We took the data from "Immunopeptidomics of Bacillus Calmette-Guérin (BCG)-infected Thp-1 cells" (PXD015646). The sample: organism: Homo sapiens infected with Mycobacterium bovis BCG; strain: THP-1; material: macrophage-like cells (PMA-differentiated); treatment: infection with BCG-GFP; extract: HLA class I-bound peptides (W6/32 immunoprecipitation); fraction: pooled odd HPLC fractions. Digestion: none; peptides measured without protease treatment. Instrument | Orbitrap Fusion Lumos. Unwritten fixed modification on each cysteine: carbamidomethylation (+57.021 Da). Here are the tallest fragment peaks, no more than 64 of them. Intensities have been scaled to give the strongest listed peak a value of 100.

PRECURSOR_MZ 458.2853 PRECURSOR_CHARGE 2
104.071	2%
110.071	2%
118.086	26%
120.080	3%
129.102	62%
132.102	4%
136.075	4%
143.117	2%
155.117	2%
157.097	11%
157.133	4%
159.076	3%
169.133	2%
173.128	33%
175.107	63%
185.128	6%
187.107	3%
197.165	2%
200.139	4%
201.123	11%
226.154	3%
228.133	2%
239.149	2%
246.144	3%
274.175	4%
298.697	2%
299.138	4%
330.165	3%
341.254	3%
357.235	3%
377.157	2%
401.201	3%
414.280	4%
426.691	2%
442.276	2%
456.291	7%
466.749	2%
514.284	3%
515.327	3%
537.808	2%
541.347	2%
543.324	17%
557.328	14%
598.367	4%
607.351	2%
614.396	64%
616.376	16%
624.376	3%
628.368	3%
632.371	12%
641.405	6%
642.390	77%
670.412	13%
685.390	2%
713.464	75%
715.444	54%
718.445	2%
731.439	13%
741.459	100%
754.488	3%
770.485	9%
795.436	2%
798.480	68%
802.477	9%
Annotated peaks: 118.086 is y1, 175.107 is y2, 274.175 is y3, 616.376 is y6, 715.444 is y7, 201.123 is b2, 456.291 is b4, 543.324 is b5, 642.390 is b6, 741.459 is b7, 798.480 is b8, 157.097 is y2-H2O, 598.367 is y6-H2O, 624.376 is b6-H2O, 173.128 is a2, 515.327 is a5, 614.396 is a6, 713.464 is a7, 770.485 is a8, 187.107 is int. SV, 442.276 is int. VRSV
Top hit: SLVRSVVGV [0.99]
Molecular formula: C40H74N12O12; Protein match: Piezo-type mechanosensitive ion channel component 1 (PIEZO1, Q92508); Position in protein: 2195-2203